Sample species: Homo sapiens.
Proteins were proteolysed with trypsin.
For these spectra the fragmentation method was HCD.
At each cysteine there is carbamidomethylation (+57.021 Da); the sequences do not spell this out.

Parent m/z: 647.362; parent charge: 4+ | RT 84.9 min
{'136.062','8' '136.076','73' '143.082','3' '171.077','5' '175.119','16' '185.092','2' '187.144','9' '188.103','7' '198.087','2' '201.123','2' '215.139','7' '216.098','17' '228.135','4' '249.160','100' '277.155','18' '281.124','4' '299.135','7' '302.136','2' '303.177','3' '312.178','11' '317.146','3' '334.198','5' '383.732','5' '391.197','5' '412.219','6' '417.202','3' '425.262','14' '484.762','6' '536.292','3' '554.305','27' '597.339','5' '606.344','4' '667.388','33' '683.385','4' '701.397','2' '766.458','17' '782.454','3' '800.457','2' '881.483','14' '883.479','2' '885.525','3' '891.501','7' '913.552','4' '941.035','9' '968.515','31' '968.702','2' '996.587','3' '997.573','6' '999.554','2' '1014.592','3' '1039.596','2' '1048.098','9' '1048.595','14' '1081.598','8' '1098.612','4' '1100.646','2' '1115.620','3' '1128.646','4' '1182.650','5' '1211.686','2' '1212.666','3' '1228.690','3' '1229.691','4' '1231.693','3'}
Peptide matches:
  YINTTLVSRIGSVTISDVLEIHR	99%
Modifications: none; Theoretical neutral mass: 2585.4177 Da; Share of listed intensity explained: 84%; Protein match: Protein adenylyltransferase FICD (FICD, Q9BVA6); Residues: 273-295; Species: Homo sapiens; Observed mass: 2585.419 Da
Ion assignments:
{'136.062','8'(n/a) '136.076','73'(immonium Y) '143.082','3'(n/a) '171.077','5'(n/a) '175.119','16'(y1+) '185.092','2'(n/a) '187.144','9'(internal TL-CO) '188.103','7'(internal NT-CO) '198.087','2'(internal NT-H2O) '201.123','2'(internal VT) '215.139','7'(internal TL) '216.098','17'(internal NT) '228.135','4'(internal IN) '249.160','100'(a2+) '277.155','18'(b2+) '281.124','4'(n/a) '299.135','7'(internal NTT-H2O) '302.136','2'(internal SDV) '303.177','3'(n/a) '312.178','11'(y2+) '317.146','3'(internal NTT) '334.198','5'(y5++) '383.732','5'(y6++) '391.197','5'(b3+) '412.219','6'(n/a) '417.202','3'(n/a) '425.262','14'(y3+) '484.762','6'(y8++) '536.292','3'(y4-H2O+) '554.305','27'(y4+) '597.339','5'(n/a) '606.344','4'(n/a) '667.388','33'(y5+) '683.385','4'(n/a) '701.397','2'(n/a) '766.458','17'(y6+) '782.454','3'(n/a) '800.457','2'(n/a) '881.483','14'(y7+) '883.479','2'(n/a) '885.525','3'(n/a) '891.501','7'(y16++) '913.552','4'(n/a) '941.035','9'(y17++) '968.515','31'(y8+) '968.702','2'(n/a) '996.587','3'(n/a) '997.573','6'(y18++) '999.554','2'(n/a) '1014.592','3'(n/a) '1039.596','2'(n/a) '1048.098','9'(y19++) '1048.595','14'(y19++ isotope) '1081.598','8'(y9+) '1098.612','4'(y20++) '1100.646','2'(n/a) '1115.620','3'(n/a) '1128.646','4'(n/a) '1182.650','5'(y10+) '1211.686','2'(n/a) '1212.666','3'(n/a) '1228.690','3'(n/a) '1229.691','4'(n/a) '1231.693','3'(n/a)}